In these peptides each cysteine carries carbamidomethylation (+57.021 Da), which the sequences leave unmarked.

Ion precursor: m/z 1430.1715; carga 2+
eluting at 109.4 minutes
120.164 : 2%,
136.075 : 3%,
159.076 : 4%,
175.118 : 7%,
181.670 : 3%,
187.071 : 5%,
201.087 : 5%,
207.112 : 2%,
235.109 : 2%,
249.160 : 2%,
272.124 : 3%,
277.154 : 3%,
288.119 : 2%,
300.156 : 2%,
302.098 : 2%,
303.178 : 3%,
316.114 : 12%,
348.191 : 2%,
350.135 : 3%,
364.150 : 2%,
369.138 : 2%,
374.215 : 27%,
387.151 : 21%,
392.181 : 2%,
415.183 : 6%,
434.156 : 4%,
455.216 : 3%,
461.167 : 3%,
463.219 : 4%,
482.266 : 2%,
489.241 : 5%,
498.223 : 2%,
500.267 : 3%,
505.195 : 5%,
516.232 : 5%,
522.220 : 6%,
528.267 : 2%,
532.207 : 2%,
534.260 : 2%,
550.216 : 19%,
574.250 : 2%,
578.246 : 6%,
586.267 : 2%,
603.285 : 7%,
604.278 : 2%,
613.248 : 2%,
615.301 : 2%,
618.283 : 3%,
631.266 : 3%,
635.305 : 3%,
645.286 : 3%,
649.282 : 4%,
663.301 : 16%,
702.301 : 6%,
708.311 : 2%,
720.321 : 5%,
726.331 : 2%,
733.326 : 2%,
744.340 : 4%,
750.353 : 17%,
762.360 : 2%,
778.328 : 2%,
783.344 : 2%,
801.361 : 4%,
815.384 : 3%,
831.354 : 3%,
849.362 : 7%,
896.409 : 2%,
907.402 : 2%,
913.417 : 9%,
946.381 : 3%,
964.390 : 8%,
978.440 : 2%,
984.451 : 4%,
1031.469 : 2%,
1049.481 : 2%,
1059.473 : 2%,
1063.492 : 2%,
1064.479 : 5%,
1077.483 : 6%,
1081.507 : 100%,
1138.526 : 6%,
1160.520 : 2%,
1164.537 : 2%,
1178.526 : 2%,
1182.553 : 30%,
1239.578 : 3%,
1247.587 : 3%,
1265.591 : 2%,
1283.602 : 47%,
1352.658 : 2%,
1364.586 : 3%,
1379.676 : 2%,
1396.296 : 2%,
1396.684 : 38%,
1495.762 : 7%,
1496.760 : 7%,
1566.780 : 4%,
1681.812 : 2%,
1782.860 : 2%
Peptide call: DAEAYLGEDITDAVITTPAYFNDAQR (prob. 99%)
Modifications: none
Calculated monoisotopic mass: 2858.3246 Da
Intensity explained: 81%
Cleavages seen: 24 of 25
Observed mass: 2858.328 Da
Order not fixed by the main ion series: D1-A2
Annotation: [(175.118, "y1"), (303.178, "y2"), (374.215, "y3"), (489.241, "y4"), (603.285, "y5"), (750.353, "y6"), (913.417, "y7"), (984.451, "y8"), (1081.507, "y9"), (1182.553, "y10"), (1283.602, "y11"), (1396.684, "y12"), (1495.762, "y13"), (1566.780, "y14"), (1681.812, "y15"), (1782.860, "y16"), (187.071, "b2"), (316.114, "b3"), (387.151, "b4"), (550.216, "b5"), (663.301, "b6"), (720.321, "b7"), (849.362, "b8"), (964.390, "b9"), (1077.483, "b10"), (1178.526, "b11"), (1364.586, "b13"), (733.326, "y6-NH3"), (1063.492, "y9-H2O"), (1064.479, "y9-NH3"), (1164.537, "y10-H2O"), (1265.591, "y11-H2O"), (369.138, "b4-H2O"), (532.207, "b5-H2O"), (645.286, "b6-H2O"), (831.354, "b8-H2O"), (946.381, "b9-H2O"), (1059.473, "b10-H2O"), (1160.520, "b11-H2O"), (159.076, "a2"), (288.119, "a3"), (522.220, "a5"), (635.305, "a6"), (1049.481, "a10"), (201.087, "int(AE)"), (207.112, "int(AY-CO)"), (235.109, "int(AY)"), (249.160, "int(YL-CO)"), (272.124, "int(AEA)"), (277.154, "int(YL)"), (300.156, "int(LGE)"), (302.098, "int(GED)"), (348.191, "int(AYL)"), (364.150, "int(EAY)"), (415.183, "int(LGED)"), (463.219, "int(YLGE)"), (136.075, "imm. Y"), (1496.760, "y13+i")]

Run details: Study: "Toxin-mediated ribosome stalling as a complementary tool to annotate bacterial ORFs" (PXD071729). The material is from Mycobacterium tuberculosis H37Rv. Proteins were digested with trypsin. Mass spectrometer: Orbitrap Eclipse.